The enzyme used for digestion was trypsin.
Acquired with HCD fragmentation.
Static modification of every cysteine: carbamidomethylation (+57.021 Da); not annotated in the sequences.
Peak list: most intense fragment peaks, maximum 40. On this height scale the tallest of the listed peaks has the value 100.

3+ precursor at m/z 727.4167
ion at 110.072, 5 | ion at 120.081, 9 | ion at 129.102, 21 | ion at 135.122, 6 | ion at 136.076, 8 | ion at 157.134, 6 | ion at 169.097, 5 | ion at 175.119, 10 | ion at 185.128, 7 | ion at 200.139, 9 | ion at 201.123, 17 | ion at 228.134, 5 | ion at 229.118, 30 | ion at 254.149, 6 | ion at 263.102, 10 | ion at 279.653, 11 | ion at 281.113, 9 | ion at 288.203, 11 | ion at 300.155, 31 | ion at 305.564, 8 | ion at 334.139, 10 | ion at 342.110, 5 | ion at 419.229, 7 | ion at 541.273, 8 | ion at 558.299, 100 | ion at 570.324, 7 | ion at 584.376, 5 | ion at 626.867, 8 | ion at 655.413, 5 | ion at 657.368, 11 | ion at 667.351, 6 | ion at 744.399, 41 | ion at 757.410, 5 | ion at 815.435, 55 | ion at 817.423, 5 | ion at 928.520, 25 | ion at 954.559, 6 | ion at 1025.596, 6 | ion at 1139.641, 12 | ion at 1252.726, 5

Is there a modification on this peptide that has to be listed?
No.

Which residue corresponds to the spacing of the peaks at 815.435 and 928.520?
The gap equals 113.085 and corresponds to leucine or isoleucine (L/I), which has a residue mass of 113.084.

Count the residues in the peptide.
The peptide has 22 residues.

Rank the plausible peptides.
AKITVAALDAANLLASVPASQR
Certainty: near certain

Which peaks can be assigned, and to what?
157.134 is AL-CO internal, 169.097 is PA internal, 175.119 is y1, 185.128 is AL internal, 200.139 is b2, 201.123 is TV internal, 228.134 is NL internal, 229.118 is LD internal, 279.653 is y5^2, 300.155 is ALD internal, 541.273 is y5-NH3, 558.299 is y5, 570.324 is b12^2, 584.376 is b6, 626.867 is b13^2, 655.413 is b7, 657.368 is y6, 744.399 is y7, 815.435 is y8, 928.520 is y9, 954.559 is b10, 1025.596 is b11, 1139.641 is b12, 1252.726 is b13

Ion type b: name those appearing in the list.
b2, b6, b7, b10, b11, b12 and b13.

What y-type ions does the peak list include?
y1, y5, y6, y7, y8 and y9.

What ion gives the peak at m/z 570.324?
The ion b12^2 accounts for m/z 570.324: the first 12 residues (AKITVAALDAAN), charge 2+.